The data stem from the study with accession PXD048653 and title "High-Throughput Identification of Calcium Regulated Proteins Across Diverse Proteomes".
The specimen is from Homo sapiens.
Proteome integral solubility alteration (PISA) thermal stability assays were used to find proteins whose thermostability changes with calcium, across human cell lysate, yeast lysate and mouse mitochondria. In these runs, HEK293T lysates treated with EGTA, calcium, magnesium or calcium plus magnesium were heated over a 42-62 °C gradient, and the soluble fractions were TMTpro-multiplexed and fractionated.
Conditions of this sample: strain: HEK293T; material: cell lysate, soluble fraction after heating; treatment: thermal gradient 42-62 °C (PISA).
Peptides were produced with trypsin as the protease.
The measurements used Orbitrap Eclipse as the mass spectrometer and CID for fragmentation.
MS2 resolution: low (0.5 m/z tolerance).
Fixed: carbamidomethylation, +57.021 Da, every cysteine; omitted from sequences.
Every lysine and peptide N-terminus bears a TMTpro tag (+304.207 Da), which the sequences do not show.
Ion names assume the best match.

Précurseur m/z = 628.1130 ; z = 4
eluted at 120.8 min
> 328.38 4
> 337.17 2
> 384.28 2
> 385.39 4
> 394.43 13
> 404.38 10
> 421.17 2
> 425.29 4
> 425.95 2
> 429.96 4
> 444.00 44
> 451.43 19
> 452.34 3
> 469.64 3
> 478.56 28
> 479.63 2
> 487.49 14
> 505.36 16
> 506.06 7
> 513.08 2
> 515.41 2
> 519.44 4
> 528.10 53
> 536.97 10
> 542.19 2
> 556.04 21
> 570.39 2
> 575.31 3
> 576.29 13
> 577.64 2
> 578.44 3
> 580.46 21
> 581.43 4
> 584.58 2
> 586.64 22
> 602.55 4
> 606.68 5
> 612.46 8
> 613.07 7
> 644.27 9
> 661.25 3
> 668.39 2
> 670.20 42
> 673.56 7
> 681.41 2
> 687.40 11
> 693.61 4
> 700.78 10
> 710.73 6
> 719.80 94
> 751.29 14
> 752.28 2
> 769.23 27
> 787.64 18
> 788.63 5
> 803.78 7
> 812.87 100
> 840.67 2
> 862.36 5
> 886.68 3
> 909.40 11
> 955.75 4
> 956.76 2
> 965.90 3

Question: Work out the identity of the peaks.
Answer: 451.43 = y_1, 580.46 = y_2, 693.61 = y_3, 505.36 = y_5++, 556.04 = y_6++, 670.20 = y_8++, 719.80 = y_9++, 769.23 = y_10++, 812.87 = y_11++, 404.38 = b_1, 602.55 = b_3, 673.56 = b_4, 787.64 = b_5, 394.43 = b_5++, 886.68 = b_6, 444.00 = b_6++, 487.49 = b_7++, 536.97 = b_8++, 586.64 = b_9++, 644.27 = b_10++, 700.78 = b_11++, 751.29 = b_12++, 909.40 = b_14++, 528.10 = b_8-H2O++, 452.34 = y_1 isotope, 581.43 = y_2 isotope, 788.63 = b_5 isotope

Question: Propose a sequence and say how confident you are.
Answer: {"VPTANVSVVDLTCRLEK": 0.99}